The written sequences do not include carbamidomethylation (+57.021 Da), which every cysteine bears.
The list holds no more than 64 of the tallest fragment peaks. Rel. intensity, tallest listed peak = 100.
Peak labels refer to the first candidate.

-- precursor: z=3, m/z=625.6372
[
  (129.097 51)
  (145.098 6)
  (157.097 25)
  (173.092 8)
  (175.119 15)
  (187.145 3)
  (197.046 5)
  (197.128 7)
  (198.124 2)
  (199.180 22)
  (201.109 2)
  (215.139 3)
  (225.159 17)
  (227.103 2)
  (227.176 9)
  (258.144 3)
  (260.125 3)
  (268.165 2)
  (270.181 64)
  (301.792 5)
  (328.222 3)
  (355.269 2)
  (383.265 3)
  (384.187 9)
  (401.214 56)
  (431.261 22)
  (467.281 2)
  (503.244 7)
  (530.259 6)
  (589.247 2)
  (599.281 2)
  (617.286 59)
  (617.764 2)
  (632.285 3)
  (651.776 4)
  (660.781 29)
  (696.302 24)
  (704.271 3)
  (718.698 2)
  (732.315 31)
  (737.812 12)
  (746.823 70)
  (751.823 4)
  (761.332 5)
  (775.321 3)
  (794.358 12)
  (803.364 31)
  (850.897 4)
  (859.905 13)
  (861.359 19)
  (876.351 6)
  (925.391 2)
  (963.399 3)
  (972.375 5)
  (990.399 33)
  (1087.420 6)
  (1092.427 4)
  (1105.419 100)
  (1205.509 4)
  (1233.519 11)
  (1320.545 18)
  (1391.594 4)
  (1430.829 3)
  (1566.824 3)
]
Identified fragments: y(1) +R at 175.119; y(3) +PE at 401.214; y(3)^2 at 201.109; y(4) +E at 530.259; y(5) +S at 617.286; y(6) +D at 732.315; y(7) +E at 861.359; y(8) +E at 990.399; y(9) +D at 1105.419; y(10) +K at 1233.519; y(11) +S at 1320.545; y(11)^2 at 660.781; y(12) +A at 1391.594; y(12)^2 at 696.302; y(13)^2 +T at 746.823; y(14)^2 +L at 803.364; y(15)^2 +L at 859.905; b(2) +GV at 157.097; b(3) +L at 270.181; b(4) +L at 383.265; b(16)^2 at 850.897; y(3)-17 at 384.187; y(5)-18 at 599.281; y(9)-18 at 1087.420; y(11)-18^2 at 651.776; y(13)-18^2 at 737.812; y(14)-18^2 at 794.358; a(4) at 355.269; int TA-28 at 145.098; int TA at 173.092; int LT-28 at 187.145; int LT-18 at 197.128; int LL-28 at 199.180; int LT at 215.139; int EP at 227.103; int LL at 227.176; int TAS at 260.125; int LLT at 328.222
Assignment: GVLLTASKDEEDSEPER
Estimated confidence: 99%
Mods: none
Formula: C77H127N21O33
Share of listed intensity explained: 81%
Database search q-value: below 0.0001
Taxon: Sordaria macrospora
Measured neutral mass: 1873.890 Da
Order not fixed by the main ion series: G1-V2, P15-E16

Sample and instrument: Sampled organism(s): Sordaria macrospora. Recorded for this sample: strain: R19027 (wild type); genotype: wild type; genome: PRJNA391581; material: mycelium; time: 7 days; medium: BMM liquid medium; method: trypsin digestion, pH 8. Enzyme: trypsin.